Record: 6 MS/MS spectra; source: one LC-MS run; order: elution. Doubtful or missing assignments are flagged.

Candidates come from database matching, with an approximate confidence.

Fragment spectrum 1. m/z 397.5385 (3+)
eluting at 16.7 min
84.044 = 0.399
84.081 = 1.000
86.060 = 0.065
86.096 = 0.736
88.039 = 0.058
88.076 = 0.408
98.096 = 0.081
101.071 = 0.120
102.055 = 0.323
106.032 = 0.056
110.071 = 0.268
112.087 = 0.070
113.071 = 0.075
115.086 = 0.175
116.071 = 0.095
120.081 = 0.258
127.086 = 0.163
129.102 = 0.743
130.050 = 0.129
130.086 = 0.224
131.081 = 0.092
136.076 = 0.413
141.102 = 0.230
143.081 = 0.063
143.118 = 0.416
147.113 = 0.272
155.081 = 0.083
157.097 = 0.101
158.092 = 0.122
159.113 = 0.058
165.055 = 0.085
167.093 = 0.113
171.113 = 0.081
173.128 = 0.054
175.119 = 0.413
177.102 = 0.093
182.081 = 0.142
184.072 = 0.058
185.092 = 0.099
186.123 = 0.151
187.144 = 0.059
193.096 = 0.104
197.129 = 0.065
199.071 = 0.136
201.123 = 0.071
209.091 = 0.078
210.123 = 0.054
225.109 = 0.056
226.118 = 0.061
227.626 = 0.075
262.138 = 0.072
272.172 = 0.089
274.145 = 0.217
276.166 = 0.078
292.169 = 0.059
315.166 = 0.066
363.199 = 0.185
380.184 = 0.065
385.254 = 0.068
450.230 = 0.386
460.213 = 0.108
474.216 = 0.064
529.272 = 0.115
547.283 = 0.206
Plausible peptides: {"(cam)-KELSEPSSTR": "65%", "KE(cam)LSEPSSTR": "5%"}
Fragment matches for the first candidate:
84.044 = 0.399 imm(E-H2O)
84.081 = 1.000 imm(K-NH3)
86.060 = 0.065 n/a
86.096 = 0.736 imm(L/I)
88.039 = 0.058 n/a
88.076 = 0.408 n/a
98.096 = 0.081 n/a
101.071 = 0.120 n/a
102.055 = 0.323 imm(E)
106.032 = 0.056 n/a
110.071 = 0.268 n/a
112.087 = 0.070 imm(R-NH3)
113.071 = 0.075 n/a
115.086 = 0.175 n/a
116.071 = 0.095 n/a
120.081 = 0.258 n/a
127.086 = 0.163 n/a
129.102 = 0.743 n/a
130.050 = 0.129 n/a
130.086 = 0.224 n/a
131.081 = 0.092 n/a
136.076 = 0.413 n/a
141.102 = 0.230 n/a
143.081 = 0.063 n/a
143.118 = 0.416 n/a
147.113 = 0.272 n/a
155.081 = 0.083 n/a
157.097 = 0.101 n/a
158.092 = 0.122 y1-NH3
159.113 = 0.058 n/a
165.055 = 0.085 n/a
167.093 = 0.113 n/a
171.113 = 0.081 n/a
173.128 = 0.054 n/a
175.119 = 0.413 y1
177.102 = 0.093 n/a
182.081 = 0.142 n/a
184.072 = 0.058 n/a
185.092 = 0.099 n/a
186.123 = 0.151 b1
187.144 = 0.059 n/a
193.096 = 0.104 n/a
197.129 = 0.065 n/a
199.071 = 0.136 n/a
201.123 = 0.071 n/a
209.091 = 0.078 n/a
210.123 = 0.054 n/a
225.109 = 0.056 n/a
226.118 = 0.061 n/a
227.626 = 0.075 n/a
262.138 = 0.072 n/a
272.172 = 0.089 n/a
274.145 = 0.217 y5(2+)
276.166 = 0.078 y2
292.169 = 0.059 n/a
315.166 = 0.066 b2
363.199 = 0.185 y3
380.184 = 0.065 n/a
385.254 = 0.068 n/a
450.230 = 0.386 y4
460.213 = 0.108 n/a
474.216 = 0.064 n/a
529.272 = 0.115 y5-H2O
547.283 = 0.206 y5

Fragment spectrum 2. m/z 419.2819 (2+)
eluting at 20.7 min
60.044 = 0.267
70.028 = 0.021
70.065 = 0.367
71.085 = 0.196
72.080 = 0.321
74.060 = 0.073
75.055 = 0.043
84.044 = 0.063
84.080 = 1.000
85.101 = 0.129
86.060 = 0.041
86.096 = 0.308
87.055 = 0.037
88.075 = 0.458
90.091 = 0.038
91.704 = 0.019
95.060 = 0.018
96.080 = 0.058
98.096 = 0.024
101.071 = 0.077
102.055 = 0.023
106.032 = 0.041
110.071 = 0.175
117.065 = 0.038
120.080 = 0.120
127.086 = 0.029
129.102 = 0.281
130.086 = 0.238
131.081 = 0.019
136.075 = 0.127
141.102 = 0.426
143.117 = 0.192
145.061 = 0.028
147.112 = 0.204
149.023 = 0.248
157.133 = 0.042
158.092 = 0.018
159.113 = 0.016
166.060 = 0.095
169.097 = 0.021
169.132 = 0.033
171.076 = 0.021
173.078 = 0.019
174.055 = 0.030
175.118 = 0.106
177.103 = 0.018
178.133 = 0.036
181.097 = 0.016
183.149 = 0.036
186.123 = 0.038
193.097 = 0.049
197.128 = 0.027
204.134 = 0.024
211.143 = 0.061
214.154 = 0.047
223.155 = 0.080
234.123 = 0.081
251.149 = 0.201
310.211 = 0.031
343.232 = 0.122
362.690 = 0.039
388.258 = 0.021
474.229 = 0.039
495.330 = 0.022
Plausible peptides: no reliable match

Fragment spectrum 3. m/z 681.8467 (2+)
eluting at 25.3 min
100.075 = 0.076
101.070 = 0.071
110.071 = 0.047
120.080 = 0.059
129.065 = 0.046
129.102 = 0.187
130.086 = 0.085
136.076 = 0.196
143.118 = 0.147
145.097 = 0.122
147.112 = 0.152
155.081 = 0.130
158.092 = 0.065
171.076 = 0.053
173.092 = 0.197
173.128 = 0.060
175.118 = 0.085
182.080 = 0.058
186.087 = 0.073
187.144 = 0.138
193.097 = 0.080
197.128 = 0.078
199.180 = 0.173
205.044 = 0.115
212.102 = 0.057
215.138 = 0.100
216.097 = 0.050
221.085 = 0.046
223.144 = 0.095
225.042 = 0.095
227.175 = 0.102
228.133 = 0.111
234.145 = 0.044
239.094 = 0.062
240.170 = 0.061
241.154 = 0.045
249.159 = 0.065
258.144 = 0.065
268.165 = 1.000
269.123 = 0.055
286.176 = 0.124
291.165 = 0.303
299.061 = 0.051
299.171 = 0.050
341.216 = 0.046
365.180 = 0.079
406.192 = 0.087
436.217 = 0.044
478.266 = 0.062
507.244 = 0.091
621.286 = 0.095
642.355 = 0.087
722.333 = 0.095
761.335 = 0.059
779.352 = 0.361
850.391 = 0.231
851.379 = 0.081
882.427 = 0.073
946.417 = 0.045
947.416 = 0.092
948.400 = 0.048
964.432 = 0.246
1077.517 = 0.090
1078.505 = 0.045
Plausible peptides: {"ATILNAGTNTDGSK": "99%"}
Mods: none
Matched intensity: 69%
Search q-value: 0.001
Specificity: one end was not made by the enzyme
Residues whose order the peaks leave open: A1-T2
Fragment matches:
100.075 = 0.076 n/a
101.070 = 0.071 internal-AG-CO
110.071 = 0.047 n/a
120.080 = 0.059 n/a
129.065 = 0.046 internal-AG
129.102 = 0.187 y1-H2O
130.086 = 0.085 y1-NH3
136.076 = 0.196 n/a
143.118 = 0.147 n/a
145.097 = 0.122 a2
147.112 = 0.152 y1
155.081 = 0.130 b2-H2O
158.092 = 0.065 internal-NA-CO
171.076 = 0.053 n/a
173.092 = 0.197 b2
173.128 = 0.060 n/a
175.118 = 0.085 n/a
182.080 = 0.058 n/a
186.087 = 0.073 internal-NA
187.144 = 0.138 internal-TI-CO
193.097 = 0.080 n/a
197.128 = 0.078 internal-TI-H2O
199.180 = 0.173 internal-IL-CO
205.044 = 0.115 n/a
212.102 = 0.057 n/a
215.138 = 0.100 internal-TI
216.097 = 0.050 internal-TN
221.085 = 0.046 n/a
223.144 = 0.095 n/a
225.042 = 0.095 n/a
227.175 = 0.102 internal-IL
228.133 = 0.111 internal-LN
234.145 = 0.044 y2
239.094 = 0.062 n/a
240.170 = 0.061 n/a
241.154 = 0.045 n/a
249.159 = 0.065 n/a
258.144 = 0.065 n/a
268.165 = 1.000 b3-H2O
269.123 = 0.055 n/a
286.176 = 0.124 b3
291.165 = 0.303 y3
299.061 = 0.051 n/a
299.171 = 0.050 internal-LNA
341.216 = 0.046 internal-ILN
365.180 = 0.079 n/a
406.192 = 0.087 y4
436.217 = 0.044 n/a
478.266 = 0.062 n/a
507.244 = 0.091 y5
621.286 = 0.095 y6
642.355 = 0.087 n/a
722.333 = 0.095 y7
761.335 = 0.059 y8-H2O
779.352 = 0.361 y8
850.391 = 0.231 y9
851.379 = 0.081 n/a
882.427 = 0.073 n/a
946.417 = 0.045 y10-H2O
947.416 = 0.092 y10-NH3
948.400 = 0.048 n/a
964.432 = 0.246 y10
1077.517 = 0.090 y11
1078.505 = 0.045 n/a

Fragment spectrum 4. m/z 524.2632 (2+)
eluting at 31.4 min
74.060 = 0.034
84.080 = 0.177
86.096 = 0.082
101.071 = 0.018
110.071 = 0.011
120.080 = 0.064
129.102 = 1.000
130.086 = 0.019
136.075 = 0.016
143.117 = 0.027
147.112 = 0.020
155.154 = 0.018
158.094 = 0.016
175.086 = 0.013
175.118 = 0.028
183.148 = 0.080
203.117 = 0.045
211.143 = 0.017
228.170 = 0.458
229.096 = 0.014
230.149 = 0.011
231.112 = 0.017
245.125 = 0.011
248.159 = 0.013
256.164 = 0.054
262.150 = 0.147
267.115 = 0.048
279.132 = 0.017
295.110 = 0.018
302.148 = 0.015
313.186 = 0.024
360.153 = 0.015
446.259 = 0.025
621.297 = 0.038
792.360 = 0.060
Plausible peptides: {"(cam)-VVGNPFDSR": "60%"}
Fragment matches:
74.060 = 0.034 n/a
84.080 = 0.177 n/a
86.096 = 0.082 n/a
101.071 = 0.018 n/a
110.071 = 0.011 n/a
120.080 = 0.064 imm(F)
129.102 = 1.000 a1
130.086 = 0.019 n/a
136.075 = 0.016 n/a
143.117 = 0.027 n/a
147.112 = 0.020 n/a
155.154 = 0.018 n/a
158.094 = 0.016 y1-NH3
175.086 = 0.013 n/a
175.118 = 0.028 y1
183.148 = 0.080 n/a
203.117 = 0.045 n/a
211.143 = 0.017 n/a
228.170 = 0.458 a2
229.096 = 0.014 n/a
230.149 = 0.011 n/a
231.112 = 0.017 n/a
245.125 = 0.011 y2-NH3
248.159 = 0.013 n/a
256.164 = 0.054 b2
262.150 = 0.147 y2
267.115 = 0.048 n/a
279.132 = 0.017 n/a
295.110 = 0.018 n/a
302.148 = 0.015 y5-H2O(2+)
313.186 = 0.024 b3
360.153 = 0.015 y3-NH3
446.259 = 0.025 n/a
621.297 = 0.038 y5
792.360 = 0.060 y7

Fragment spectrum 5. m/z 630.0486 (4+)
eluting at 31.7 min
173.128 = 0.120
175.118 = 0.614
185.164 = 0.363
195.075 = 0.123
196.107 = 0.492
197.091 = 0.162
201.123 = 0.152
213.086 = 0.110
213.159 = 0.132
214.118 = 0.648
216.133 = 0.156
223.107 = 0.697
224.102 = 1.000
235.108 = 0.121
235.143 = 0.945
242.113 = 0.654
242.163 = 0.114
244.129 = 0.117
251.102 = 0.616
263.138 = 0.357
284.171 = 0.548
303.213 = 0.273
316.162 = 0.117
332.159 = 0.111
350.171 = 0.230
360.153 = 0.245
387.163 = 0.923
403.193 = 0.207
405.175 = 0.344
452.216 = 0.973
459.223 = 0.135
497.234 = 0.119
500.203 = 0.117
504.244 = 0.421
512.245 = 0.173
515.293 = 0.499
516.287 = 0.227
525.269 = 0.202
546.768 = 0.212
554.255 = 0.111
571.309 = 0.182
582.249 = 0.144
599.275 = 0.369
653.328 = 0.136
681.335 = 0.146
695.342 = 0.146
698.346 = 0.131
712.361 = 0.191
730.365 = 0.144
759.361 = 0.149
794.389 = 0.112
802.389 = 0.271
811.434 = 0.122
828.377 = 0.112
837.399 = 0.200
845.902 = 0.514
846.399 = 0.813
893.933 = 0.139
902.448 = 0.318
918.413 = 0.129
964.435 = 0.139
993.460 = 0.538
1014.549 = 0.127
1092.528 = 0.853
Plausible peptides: unidentified

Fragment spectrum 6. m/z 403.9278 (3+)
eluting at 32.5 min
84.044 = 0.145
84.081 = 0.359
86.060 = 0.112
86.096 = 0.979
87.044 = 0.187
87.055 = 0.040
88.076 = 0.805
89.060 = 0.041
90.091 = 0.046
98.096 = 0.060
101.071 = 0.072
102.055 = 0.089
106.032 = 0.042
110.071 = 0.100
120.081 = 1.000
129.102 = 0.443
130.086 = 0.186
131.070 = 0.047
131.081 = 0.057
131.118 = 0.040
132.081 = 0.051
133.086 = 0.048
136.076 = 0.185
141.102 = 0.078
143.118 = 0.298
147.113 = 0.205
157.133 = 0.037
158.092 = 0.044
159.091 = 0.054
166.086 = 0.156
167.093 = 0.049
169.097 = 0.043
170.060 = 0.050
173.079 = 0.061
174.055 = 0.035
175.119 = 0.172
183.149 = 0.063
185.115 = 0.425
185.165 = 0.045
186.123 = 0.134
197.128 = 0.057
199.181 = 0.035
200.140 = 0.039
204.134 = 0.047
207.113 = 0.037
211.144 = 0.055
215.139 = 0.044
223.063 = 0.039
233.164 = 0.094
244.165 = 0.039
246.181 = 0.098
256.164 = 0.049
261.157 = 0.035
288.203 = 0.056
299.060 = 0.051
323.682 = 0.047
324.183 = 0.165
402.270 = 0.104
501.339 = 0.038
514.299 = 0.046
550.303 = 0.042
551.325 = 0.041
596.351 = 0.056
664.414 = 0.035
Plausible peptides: unknown

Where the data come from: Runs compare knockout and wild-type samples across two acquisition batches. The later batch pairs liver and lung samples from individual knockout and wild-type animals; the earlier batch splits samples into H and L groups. Enzymatic digestion was performed using trypsin. The fragments were produced by HCD.